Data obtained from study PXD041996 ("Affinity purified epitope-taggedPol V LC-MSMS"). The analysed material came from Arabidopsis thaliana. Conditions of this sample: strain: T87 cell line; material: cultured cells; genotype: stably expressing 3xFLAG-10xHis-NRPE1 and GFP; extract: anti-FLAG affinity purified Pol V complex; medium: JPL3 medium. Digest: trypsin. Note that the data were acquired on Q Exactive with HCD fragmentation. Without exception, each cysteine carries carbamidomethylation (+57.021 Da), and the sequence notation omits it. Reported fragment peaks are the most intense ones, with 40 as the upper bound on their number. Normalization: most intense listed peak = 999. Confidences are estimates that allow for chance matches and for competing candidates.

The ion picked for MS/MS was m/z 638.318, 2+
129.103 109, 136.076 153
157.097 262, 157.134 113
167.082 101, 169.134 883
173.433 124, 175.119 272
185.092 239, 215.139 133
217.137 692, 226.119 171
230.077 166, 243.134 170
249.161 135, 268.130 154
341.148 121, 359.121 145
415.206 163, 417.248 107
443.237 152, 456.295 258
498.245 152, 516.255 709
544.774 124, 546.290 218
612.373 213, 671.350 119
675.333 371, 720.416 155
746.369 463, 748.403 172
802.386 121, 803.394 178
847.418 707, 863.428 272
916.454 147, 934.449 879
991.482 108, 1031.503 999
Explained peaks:
175.119	y1+ +R
417.248	y3+ +LE
546.290	y4+ +E
675.333	y5+ +E
746.369	y6+ +A
847.418	y7+ +T
934.449	y8+ +S
1031.503	y9+ +P
516.255	y9++
415.206	y7-H2O++
217.137	a2+
157.097	internal PS-CO
167.082	internal PS-H2O
185.092	internal PS
215.139	internal EL-CO
243.134	internal EL
Suggested sequence: LMPSTAEELER
Confidence: confident, 99%
Calculated monoisotopic mass: 1274.6177 Da
Cleavages seen: 8 of 10
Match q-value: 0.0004
Precursor neutral mass: 1274.621 Da